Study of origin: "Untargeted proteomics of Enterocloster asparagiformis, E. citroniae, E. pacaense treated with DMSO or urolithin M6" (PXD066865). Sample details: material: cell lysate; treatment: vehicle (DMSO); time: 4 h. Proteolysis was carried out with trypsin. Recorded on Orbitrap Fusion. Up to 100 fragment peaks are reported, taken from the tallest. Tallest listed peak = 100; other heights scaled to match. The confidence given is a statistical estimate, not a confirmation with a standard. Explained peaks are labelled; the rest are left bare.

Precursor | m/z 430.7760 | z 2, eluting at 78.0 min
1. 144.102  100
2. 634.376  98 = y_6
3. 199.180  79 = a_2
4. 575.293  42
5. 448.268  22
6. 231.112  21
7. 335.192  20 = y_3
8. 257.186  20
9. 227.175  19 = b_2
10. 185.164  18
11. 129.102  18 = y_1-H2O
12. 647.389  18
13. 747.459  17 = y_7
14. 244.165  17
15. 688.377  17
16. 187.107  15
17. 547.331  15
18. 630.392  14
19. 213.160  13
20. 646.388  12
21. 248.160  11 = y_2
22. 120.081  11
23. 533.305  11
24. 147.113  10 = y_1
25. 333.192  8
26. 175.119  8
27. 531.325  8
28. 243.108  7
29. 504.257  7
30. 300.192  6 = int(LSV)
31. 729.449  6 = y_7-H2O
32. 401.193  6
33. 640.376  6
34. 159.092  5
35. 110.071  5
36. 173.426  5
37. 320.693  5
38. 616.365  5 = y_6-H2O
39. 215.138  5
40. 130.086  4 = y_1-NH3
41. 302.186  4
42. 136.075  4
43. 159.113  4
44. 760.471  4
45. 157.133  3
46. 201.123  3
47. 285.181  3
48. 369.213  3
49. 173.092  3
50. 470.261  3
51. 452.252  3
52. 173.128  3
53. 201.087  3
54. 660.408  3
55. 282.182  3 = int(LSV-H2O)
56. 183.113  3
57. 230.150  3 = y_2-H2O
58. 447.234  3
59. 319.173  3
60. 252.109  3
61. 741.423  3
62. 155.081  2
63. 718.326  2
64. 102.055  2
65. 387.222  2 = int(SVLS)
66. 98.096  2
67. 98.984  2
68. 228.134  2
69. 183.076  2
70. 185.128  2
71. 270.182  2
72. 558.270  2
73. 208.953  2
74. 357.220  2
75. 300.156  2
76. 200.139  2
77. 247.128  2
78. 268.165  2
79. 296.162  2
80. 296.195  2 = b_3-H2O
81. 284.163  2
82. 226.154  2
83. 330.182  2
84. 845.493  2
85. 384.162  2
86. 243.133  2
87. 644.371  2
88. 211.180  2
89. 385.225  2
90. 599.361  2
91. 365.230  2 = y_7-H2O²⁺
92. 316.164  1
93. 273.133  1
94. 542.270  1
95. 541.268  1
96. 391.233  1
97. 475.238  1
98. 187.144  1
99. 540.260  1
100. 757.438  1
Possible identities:
- LLSVLSTK: almost certain
Modified residues: none; Monoisotopic mass: 859.5379 Da; Precursor error: -0.5 ppm; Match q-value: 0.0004; Precursor neutral mass: 859.537 Da; Residues the ladder does not order: S3-L5